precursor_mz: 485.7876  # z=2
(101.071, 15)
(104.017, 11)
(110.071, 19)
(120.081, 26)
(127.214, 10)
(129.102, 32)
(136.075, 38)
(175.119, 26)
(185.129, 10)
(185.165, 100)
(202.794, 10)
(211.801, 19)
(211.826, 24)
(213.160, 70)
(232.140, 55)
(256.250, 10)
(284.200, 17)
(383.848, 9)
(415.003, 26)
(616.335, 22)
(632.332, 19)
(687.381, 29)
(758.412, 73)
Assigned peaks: 175.119 y1 | 232.140 y2 | 616.335 y6 | 687.381 y7 | 758.412 y8 | 213.160 b2 | 284.200 b3 | 185.165 a2 | 185.129 internal-LA
Candidate: VLAAGVIDGR
Estimated confidence: very high
PTMs: none
Calculated monoisotopic mass: 969.5607 Da
Backbone bonds with an ion: 5 of 9
Taxon: Bacillus subtilis
Residues whose order the peaks leave open: V1-L2, G5-D8

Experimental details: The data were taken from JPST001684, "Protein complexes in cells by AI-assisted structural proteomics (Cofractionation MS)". The sample derives from Bacillus subtilis subsp. subtilis str. 168. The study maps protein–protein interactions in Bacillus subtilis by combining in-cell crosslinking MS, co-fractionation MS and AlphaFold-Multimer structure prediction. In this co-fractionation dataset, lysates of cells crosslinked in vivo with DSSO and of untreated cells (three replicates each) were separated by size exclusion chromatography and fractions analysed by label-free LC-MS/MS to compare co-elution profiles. Digested with trypsin. The mass spectrometer was Q Exactive.